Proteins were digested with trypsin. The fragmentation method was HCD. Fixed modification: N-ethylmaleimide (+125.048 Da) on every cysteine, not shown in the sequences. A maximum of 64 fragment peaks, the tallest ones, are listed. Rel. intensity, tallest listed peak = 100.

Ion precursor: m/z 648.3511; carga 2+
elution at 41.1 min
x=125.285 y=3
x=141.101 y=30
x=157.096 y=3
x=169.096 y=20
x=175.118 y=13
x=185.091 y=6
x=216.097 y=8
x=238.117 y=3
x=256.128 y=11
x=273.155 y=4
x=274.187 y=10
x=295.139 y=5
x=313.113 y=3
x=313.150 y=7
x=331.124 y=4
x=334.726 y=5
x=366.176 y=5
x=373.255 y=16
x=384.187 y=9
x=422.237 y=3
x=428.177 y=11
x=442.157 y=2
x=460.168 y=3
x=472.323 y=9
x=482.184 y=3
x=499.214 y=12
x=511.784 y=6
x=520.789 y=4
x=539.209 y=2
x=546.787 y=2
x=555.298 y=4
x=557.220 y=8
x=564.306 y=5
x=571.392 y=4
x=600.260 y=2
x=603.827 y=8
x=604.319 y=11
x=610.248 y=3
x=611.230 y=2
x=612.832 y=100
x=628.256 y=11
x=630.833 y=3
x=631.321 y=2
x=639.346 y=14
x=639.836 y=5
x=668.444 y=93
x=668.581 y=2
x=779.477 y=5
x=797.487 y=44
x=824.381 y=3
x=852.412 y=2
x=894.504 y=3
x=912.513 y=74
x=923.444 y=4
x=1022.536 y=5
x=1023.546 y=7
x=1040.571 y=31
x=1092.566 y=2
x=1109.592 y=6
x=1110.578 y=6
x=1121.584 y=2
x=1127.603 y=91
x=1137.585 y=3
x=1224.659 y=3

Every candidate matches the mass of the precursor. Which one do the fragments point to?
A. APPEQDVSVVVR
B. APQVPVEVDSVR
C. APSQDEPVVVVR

Candidate C. Matches (b and y ions) = 12 for A, 8 for B and 23 for C.

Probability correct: 0.99
Matched peaks:
* 175.118 = y1+
* 274.187 = y2+
* 373.255 = y3+
* 472.323 = y4+
* 571.392 = y5+
* 668.444 = y6+
* 334.726 = y6++
* 797.487 = y7+
* 912.513 = y8+
* 1040.571 = y9+
* 520.789 = y9++
* 1127.603 = y10+
* 564.306 = y10++
* 1224.659 = y11+
* 612.832 = y11++
* 169.096 = b2+
* 256.128 = b3+
* 384.187 = b4+
* 499.214 = b5+
* 628.256 = b6+
* 824.381 = b8+
* 923.444 = b9+
* 1121.584 = b11+
* 779.477 = y7-H2O+
* 894.504 = y8-H2O+
* 1023.546 = y9-NH3+
* 511.784 = y9-H2O++
* 1109.592 = y10-H2O+
* 1110.578 = y10-NH3+
* 555.298 = y10-H2O++
* 603.827 = y11-H2O++
* 604.319 = y11-NH3++
* 238.117 = b3-H2O+
* 366.176 = b4-H2O+
* 482.184 = b5-NH3+
* 610.248 = b6-H2O+
* 611.230 = b6-NH3+
* 141.101 = a2+
* 600.260 = a6+
* 639.346 = precursor-H2O++
* 639.836 = precursor-NH3++
* 157.096 = int. PS-CO
* 185.091 = int. PS
* 216.097 = int. SQ
* 295.139 = int. PSQ-H2O
* 313.113 = int. SQD-H2O
* 313.150 = int. PSQ
* 331.124 = int. SQD
* 428.177 = int. PSQD
* 460.168 = int. SQDE
* 557.220 = int. PSQDE